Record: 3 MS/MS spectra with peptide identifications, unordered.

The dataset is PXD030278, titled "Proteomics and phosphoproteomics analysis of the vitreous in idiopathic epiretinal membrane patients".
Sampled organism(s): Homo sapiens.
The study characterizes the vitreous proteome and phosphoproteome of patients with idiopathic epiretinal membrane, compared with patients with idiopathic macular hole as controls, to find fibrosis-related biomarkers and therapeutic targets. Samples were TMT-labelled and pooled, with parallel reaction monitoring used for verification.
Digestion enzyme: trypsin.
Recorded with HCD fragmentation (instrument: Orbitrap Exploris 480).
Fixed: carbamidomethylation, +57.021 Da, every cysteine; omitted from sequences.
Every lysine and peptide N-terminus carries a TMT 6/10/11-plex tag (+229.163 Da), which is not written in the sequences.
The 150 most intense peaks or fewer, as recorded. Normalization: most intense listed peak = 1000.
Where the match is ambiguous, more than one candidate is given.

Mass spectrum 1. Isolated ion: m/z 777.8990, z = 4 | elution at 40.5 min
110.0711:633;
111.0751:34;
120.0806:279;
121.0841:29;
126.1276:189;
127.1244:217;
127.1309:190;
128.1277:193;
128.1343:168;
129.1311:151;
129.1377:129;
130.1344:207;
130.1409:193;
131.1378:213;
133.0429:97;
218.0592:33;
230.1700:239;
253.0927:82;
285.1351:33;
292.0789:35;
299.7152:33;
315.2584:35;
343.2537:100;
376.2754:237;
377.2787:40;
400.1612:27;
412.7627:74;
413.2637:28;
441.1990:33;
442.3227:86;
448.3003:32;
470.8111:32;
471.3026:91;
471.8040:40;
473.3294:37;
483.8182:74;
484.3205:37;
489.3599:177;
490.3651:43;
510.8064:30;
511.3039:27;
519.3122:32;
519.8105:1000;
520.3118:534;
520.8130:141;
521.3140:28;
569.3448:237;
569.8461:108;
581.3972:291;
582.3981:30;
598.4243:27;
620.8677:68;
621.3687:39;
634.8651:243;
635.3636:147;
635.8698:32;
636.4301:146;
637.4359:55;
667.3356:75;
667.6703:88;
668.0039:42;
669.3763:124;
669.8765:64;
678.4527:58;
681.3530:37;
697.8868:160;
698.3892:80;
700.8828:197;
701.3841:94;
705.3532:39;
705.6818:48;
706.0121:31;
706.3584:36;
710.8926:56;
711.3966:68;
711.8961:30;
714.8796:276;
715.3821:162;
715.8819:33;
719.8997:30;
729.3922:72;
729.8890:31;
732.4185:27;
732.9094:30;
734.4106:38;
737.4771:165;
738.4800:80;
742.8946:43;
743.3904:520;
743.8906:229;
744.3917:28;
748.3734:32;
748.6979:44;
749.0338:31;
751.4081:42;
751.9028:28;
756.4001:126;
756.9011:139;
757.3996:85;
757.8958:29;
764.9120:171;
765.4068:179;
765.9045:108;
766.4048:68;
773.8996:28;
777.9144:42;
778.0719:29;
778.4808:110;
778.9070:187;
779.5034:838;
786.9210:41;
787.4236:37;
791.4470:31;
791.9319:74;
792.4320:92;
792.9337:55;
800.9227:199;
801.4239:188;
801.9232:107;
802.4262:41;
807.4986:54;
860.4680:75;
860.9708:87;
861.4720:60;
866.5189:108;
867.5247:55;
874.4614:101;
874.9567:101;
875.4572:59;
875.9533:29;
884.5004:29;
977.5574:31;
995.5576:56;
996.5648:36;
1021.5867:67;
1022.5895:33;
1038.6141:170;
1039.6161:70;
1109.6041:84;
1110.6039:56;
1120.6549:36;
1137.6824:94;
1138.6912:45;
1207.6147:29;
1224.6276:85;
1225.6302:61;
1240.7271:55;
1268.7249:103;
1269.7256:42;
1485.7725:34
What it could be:
- LVRPEVDVMCTAFHDNEETFLK (0.90)
Explained intensity: 71%
Bond coverage: 19 of 21
Protein: Albumin (ALB, P02768)
Observed mass: 3107.567 Da
Peak labels: 110.0711 is imm(H) | 111.0751 is imm(H) iso1 | 120.0806 is imm(F) | 121.0841 is imm(F) iso1 | 126.1276 is reporter | 127.1244 is reporter | 127.1309 is reporter | 128.1277 is reporter | 128.1343 is reporter | 129.1311 is reporter | 129.1377 is reporter | 130.1344 is reporter | 130.1409 is reporter | 131.1378 is reporter | 133.0429 is imm(C(cam)) | 230.1700 is tag ion | 253.0927 is internal HD | 285.1351 is internal FH | 292.0789 is internal MC | 299.7152 is b3++ | 315.2584 is a1 | 343.2537 is b1 | 376.2754 is y1 | 377.2787 is y1 iso1 | 400.1612 is internal FHD | 412.7627 is b5++ | 413.2637 is b5++ iso1 | 441.1990 is internal PEVD | 442.3227 is b2 | 489.3599 is y2 | 490.3651 is y2 iso1 | 510.8064 is b7-H2O++ | 511.3039 is b7-H2O++ iso1 | 519.8105 is b7++ | 520.3118 is b7++ iso1 | 520.8130 is b7++ iso2 | 521.3140 is b7++ iso3 | 569.3448 is b8++ | 569.8461 is b8++ iso1 | 581.3972 is b3-NH3 | 582.3981 is b3-NH3 iso1 | 598.4243 is b3 | 634.8651 is b9++ | 635.3636 is b9++ iso1 | 635.8698 is b9++ iso2 | 636.4301 is y3 | 637.4359 is y3 iso1 | 667.3356 is b15+++ | 667.6703 is b15+++ iso1 | 668.0039 is b15+++ iso2 | 678.4527 is b4-NH3 | 681.3530 is y9++ | 705.3532 is b16+++ | 705.6818 is b16+++ iso1 | 706.0121 is b16+++ iso2 | 714.8796 is b10++ | 715.3821 is b10++ iso1 | 715.8819 is b10++ iso2 | 737.4771 is y4 | 738.4800 is y4 iso1 | 756.4001 is b11-H2O++ | 756.9011 is b11-H2O++ iso1 | 757.3996 is b11-H2O++ iso2 | 757.8958 is b11-H2O++ iso3 | 765.4068 is b11++ | 765.9045 is b11++ iso1 | 766.4048 is b11++ iso2 | 800.9227 is b12++ | 801.4239 is b12++ iso1 | 801.9232 is b12++ iso2 | 802.4262 is b12++ iso3 | 807.4986 is b5-NH3 | 866.5189 is y5 | 867.5247 is y5 iso1 | 874.4614 is b13++ | 874.9567 is b13++ iso1 | 875.4572 is b13++ iso2 | 875.9533 is b13++ iso3 | 977.5574 is y6-H2O | 995.5576 is y6 | 996.5648 is y6 iso1 | 1021.5867 is b7-NH3 | 1022.5895 is b7-NH3 iso1 | 1038.6141 is b7 | 1039.6161 is b7 iso1 | 1109.6041 is y7 | 1110.6039 is y7 iso1 | 1120.6549 is b8-NH3 | 1137.6824 is b8 | 1138.6912 is b8 iso1 | 1207.6147 is y8-NH3 | 1224.6276 is y8 | 1225.6302 is y8 iso1 | 1240.7271 is a9 | 1268.7249 is b9 | 1269.7256 is b9 iso1

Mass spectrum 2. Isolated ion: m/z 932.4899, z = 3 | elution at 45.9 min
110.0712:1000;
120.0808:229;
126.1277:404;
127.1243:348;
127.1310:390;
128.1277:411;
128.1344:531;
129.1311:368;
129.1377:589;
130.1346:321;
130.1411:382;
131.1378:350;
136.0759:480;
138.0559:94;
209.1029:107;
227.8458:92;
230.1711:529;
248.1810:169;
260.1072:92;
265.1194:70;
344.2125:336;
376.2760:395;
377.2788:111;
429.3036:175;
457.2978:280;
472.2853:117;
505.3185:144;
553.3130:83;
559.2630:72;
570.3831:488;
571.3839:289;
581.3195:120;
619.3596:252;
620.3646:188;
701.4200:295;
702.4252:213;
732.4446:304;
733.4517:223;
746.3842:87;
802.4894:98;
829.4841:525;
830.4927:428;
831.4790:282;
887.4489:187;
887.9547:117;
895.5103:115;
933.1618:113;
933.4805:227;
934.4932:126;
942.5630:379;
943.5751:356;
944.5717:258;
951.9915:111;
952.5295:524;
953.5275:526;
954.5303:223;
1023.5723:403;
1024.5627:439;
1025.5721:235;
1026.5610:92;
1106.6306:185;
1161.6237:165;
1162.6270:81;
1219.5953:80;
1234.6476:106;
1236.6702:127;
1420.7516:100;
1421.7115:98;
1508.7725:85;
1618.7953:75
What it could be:
- NILMQLYEANSEHAGYLNEK (0.99)
Explained intensity: 73%
Bond coverage: 13 of 19
Protein: SPARC-like protein 1 (SPARCL1, Q14515)
Observed mass: 2794.448 Da
Peak labels: 110.0712 is imm(H) | 126.1277 is reporter | 127.1243 is reporter | 127.1310 is reporter | 128.1277 is reporter | 128.1344 is reporter | 129.1311 is reporter | 129.1377 is reporter | 130.1346 is reporter | 130.1411 is reporter | 131.1378 is reporter | 136.0759 is imm(Y) | 209.1029 is internal HA | 230.1711 is tag ion | 260.1072 is internal MQ | 344.2125 is b1 | 376.2760 is y1 | 377.2788 is y1 iso1 | 429.3036 is a2 | 457.2978 is b2 | 505.3185 is y2 | 570.3831 is b3 | 571.3839 is b3 iso1 | 619.3596 is y3 | 620.3646 is y3 iso1 | 701.4200 is b4 | 702.4252 is b4 iso1 | 732.4446 is y4 | 733.4517 is y4 iso1 | 829.4841 is b5 | 830.4927 is b5 iso1 | 895.5103 is y5 | 942.5630 is b6 | 952.5295 is y6 | 953.5275 is y6 iso1 | 954.5303 is y6 iso2 | 1023.5723 is y7 | 1618.7953 is b12-NH3

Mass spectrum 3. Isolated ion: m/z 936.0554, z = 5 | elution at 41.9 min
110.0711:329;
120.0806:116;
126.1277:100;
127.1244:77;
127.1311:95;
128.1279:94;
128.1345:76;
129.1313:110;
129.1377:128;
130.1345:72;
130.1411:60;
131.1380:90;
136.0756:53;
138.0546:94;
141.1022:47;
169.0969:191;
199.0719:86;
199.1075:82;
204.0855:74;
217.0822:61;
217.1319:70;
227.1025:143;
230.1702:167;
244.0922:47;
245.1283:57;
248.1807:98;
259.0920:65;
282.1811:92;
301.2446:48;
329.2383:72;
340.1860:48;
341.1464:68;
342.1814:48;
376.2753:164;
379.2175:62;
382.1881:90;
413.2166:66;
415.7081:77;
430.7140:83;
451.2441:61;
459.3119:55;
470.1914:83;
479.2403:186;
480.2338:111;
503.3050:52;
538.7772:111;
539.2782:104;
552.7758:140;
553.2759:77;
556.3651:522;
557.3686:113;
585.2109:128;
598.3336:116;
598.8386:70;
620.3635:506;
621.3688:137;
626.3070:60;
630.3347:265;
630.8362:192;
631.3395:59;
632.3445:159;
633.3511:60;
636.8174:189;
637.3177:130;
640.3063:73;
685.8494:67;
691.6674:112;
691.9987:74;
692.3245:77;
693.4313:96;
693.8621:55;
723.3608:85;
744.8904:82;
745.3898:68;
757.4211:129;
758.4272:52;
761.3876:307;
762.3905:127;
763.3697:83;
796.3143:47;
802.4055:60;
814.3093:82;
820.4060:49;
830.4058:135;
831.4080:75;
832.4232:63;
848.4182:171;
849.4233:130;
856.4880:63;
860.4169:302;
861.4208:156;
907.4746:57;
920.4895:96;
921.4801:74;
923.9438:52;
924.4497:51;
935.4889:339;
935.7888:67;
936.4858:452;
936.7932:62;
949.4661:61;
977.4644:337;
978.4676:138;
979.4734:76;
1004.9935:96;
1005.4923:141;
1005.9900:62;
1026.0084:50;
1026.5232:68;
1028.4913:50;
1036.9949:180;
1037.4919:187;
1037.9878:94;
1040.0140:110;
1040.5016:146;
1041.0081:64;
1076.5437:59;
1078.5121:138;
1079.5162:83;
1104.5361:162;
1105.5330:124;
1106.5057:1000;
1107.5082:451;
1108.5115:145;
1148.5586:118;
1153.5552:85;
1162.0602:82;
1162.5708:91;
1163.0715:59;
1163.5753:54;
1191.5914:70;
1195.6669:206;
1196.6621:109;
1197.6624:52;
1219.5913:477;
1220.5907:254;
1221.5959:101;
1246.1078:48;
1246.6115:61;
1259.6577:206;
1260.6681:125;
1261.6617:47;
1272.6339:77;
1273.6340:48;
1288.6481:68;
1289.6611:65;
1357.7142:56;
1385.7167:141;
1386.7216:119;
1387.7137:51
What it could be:
- VSSEESEEIPPFHPFHPFPALPENEDTQPELYHPM[Oxidation]K (0.99)
Explained intensity: 74%
Bond coverage: 20 of 35
Protein: Amyloid beta precursor like protein 2 (APLP2, Q06481)
Observed mass: 4675.241 Da
Peak labels: 110.0711 is imm(H) | 120.0806 is imm(F) | 126.1277 is reporter | 127.1244 is reporter | 127.1311 is reporter | 128.1279 is reporter | 128.1345 is reporter | 129.1313 is reporter | 129.1377 is reporter | 130.1345 is reporter | 130.1411 is reporter | 131.1380 is reporter | 136.0756 is imm(Y) | 141.1022 is internal PA-CO | 169.0969 is internal PA | 199.0719 is internal SE-H2O | 199.1075 is internal PE-CO | 217.0822 is internal SE | 217.1319 is internal PF-CO | 227.1025 is internal PE | 230.1702 is tag ion | 244.0922 is internal EN | 245.1283 is internal PF | 259.0920 is internal EE | 282.1811 is internal PAL | 301.2446 is a1 | 329.2383 is b1 | 340.1860 is internal EIP | 341.1464 is internal PEN | 342.1814 is internal PPF | 376.2753 is y1 | 379.2175 is y4++ | 382.1881 is internal PFH | 413.2166 is internal PFPA | 459.3119 is y2-CH4SO | 470.1914 is internal PENE | 479.2403 is internal PPFH | 503.3050 is b3 | 556.3651 is y3-CH4SO | 557.3686 is y3-CH4SO iso1 | 585.2109 is internal PENED | 598.3336 is y8-CH4SO++ | 598.8386 is y8-CH4SO++ iso1 | 620.3635 is y3 | 621.3688 is y3 iso1 | 626.3070 is internal PFHPF | 630.3347 is y8++ | 630.8362 is y8++ iso1 | 631.3395 is y8++ iso2 | 632.3445 is b4 | 633.3511 is b4 iso1 | 640.3063 is internal PELYH | 685.8494 is y9-NH3++ | 691.6674 is y15+++ | 691.9987 is y15+++ iso1 | 723.3608 is internal PPFHPF | 744.8904 is y10++ | 745.3898 is y10++ iso1 | 757.4211 is y4 | 758.4272 is y4 iso1 | 761.3876 is b5 | 762.3905 is b5 iso1 | 763.3697 is internal PFHPFH | 802.4055 is y11++ | 830.4058 is b6-H2O | 831.4080 is b6-H2O iso1 | 848.4182 is b6 | 849.4233 is b6 iso1 | 856.4880 is y5-CH4SO | 920.4895 is y5 | 923.9438 is y13++ | 924.4497 is y13++ iso1 | 949.4661 is a7 | 977.4644 is b7 | 978.4676 is b7 iso1 | 979.4734 is b7 iso2 | 1004.9935 is y15-CH4SO++ | 1005.4923 is y15-CH4SO++ iso1 | 1005.9900 is y15-CH4SO++ iso2 | 1028.4913 is y15-NH3++ | 1036.9949 is y15++ | 1037.4919 is y15++ iso1 | 1037.9878 is y15++ iso2 | 1040.0140 is b16++ | 1078.5121 is a8 | 1079.5162 is a8 iso1 | 1106.5057 is b8 | 1107.5082 is b8 iso1 | 1108.5115 is b8 iso2 | 1162.0602 is b18++ | 1162.5708 is b18++ iso1 | 1163.0715 is b18++ iso2 | 1163.5753 is b18++ iso3 | 1191.5914 is a9 | 1195.6669 is y8-CH4SO | 1196.6621 is y8-CH4SO iso1 | 1197.6624 is y8-CH4SO iso2 | 1219.5913 is b9 | 1220.5907 is b9 iso1 | 1221.5959 is b9 iso2 | 1246.1078 is b20++ | 1246.6115 is b20++ iso1 | 1259.6577 is y8 | 1260.6681 is y8 iso1 | 1261.6617 is y8 iso2